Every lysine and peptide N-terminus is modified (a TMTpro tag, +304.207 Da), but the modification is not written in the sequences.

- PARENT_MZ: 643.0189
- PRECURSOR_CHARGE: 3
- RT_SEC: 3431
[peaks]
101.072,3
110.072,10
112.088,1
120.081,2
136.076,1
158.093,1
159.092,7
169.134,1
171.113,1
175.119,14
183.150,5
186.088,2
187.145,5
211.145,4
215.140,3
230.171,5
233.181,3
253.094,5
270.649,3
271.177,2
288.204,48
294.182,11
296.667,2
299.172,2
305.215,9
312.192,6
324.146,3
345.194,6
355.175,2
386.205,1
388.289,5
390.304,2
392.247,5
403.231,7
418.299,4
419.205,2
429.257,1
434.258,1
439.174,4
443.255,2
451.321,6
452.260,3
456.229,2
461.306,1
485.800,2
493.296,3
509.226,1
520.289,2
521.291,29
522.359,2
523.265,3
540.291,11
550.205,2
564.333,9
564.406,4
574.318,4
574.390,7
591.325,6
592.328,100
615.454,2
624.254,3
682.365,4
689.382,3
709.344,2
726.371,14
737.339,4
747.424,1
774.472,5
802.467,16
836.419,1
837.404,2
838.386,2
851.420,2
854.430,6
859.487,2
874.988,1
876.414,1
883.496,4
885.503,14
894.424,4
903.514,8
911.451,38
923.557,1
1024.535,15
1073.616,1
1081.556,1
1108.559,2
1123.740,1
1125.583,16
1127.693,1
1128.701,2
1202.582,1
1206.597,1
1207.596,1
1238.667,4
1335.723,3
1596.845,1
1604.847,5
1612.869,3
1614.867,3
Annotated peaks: {"y1": 175.119, "y2": 288.204, "y3": 403.231, "y4": 540.291, "y4(2+)": 270.649, "y5": 726.371, "y6": 854.430, "y7": 911.451, "y7(2+)": 456.229, "y8": 1024.535, "y9": 1125.583, "y10": 1238.667, "y11": 1335.723, "b1": 392.247, "b2": 521.291, "b3": 592.328, "b4": 689.382, "b5": 802.467, "b6": 903.514, "b8": 1073.616, "y1-17": 158.093, "y2-17": 271.177, "y3-17": 386.205, "y4-17": 523.265, "y5-17": 709.344, "y5-17(2+)": 355.175, "y6-18": 836.419, "y6-17": 837.404, "y6-17(2+)": 419.205, "y7-17": 894.424, "y9-17": 1108.559, "b3-18": 574.318, "b6-18": 885.503, "a2": 493.296, "a3": 564.333, "a5": 774.472, "internal-LG": 171.113, "internal-PL-28": 183.150, "internal-GQ": 186.088, "internal-LT-28": 187.145, "internal-PL": 211.145, "internal-LT": 215.140, "internal-HD": 253.094, "internal-PLT-18": 294.182, "internal-LGQ": 299.172, "internal-PLT": 312.192, "internal-WH": 324.146, "internal-WHD": 439.174, "internal-GQWH": 509.226, "Q immonium": 101.072, "H immonium": 110.072, "R-17 immonium": 112.088, "W immonium": 159.092, "whole tag": 305.215}
Assignment: SEAPLTLGQWHDLR (99%)
Modified residues: only the fixed ones | Mass error: +3.4 ppm | Intensity explained: 80% | Bonds covered: 13 of 13

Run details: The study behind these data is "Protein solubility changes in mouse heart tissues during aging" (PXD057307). Sample species: Mus musculus. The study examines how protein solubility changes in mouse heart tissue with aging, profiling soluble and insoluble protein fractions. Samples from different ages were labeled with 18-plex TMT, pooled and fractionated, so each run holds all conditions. Conditions of this sample: material: heart tissue; fraction: 40. Protein digestion was performed with trypsin. Peptides were fragmented with HCD and the spectra were recorded on Q Exactive HF.